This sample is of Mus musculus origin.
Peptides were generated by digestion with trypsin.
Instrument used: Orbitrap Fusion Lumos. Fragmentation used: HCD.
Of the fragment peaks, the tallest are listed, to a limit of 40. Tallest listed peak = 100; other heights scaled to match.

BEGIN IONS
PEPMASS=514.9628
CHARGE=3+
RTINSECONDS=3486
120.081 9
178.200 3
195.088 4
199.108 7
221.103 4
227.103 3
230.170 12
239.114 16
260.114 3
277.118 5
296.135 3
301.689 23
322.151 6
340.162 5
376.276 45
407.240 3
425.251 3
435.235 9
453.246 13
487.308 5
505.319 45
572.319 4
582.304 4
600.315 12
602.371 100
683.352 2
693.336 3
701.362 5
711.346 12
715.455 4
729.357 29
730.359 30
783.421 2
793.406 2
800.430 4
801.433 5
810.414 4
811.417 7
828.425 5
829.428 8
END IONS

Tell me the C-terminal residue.
Lysine, written K.

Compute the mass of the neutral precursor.
It is 1541.867 Da, since (m/z − 1.00728) × 3 gives that value.

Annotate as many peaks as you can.
376.276 → y1
505.319 → y2
602.371 → y3
301.689 → y3++
715.455 → y4
239.114 → b2
340.162 → b3
453.246 → b4
600.315 → b5
729.357 → b6
828.425 → b7
487.308 → y2-H2O
221.103 → b2-H2O
322.151 → b3-H2O
435.235 → b4-H2O
582.304 → b5-H2O
711.346 → b6-H2O
810.414 → b7-H2O
425.251 → a4
572.319 → a5
701.362 → a6
800.430 → a7
199.108 → int. PE-CO
227.103 → int. PE
277.118 → int. FE
120.081 → immonium F
230.170 → cleaved tag

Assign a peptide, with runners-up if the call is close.
1. HTTIFEVLPEK(tmt) (confidence 99%)

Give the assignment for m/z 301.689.
m/z 301.689 is identified as y3++, representing the last 3 residues (PEK), charge 2+.